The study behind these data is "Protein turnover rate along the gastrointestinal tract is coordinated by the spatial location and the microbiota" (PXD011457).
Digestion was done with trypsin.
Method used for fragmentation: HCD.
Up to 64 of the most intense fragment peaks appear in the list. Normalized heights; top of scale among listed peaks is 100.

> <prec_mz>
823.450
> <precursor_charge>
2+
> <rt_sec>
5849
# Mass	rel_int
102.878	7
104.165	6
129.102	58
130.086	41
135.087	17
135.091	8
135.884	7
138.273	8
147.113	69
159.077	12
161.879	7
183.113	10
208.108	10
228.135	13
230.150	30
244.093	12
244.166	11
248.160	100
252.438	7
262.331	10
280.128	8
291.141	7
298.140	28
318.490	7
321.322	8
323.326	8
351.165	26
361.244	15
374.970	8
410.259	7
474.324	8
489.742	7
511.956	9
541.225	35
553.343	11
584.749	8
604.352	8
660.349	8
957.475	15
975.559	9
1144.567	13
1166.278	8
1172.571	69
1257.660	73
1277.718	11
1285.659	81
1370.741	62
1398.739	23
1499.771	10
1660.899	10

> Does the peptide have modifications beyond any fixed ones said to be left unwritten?
Yes, it is modified: cyclisation to pyroglutamate on the N-terminus.

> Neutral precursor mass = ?
Multiplying (m/z − 1.00728) by 2 gives a neutral mass of 1644.885 Da.

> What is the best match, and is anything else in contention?
(-17.03)-QVSAGDLFRSQLITK
Reliability: very high, 99%
Other candidates: n/a

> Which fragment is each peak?
248.160 (y2) | 1285.659 (b12) | 1257.660 (a12) | 147.113 (y1) | 1172.571 (b11) | 1370.741 (a13) | 129.102 (y1-H2O) | 130.086 (y1-NH3) | 541.225 (b6) | 230.150 (y2-H2O) | 298.140 (b3) | 351.165 (b4-H2O) | 1398.739 (b13) | 361.244 (y3) | 957.475 (b9) | 1144.567 (a11) | 244.093 (int. AGD) | 159.077 (int. SA) | 553.343 (y9++) | 1277.718 (y11) | 183.113 (a2) | 975.559 (y8-NH3) | 474.324 (y4) | 280.128 (b3-H2O)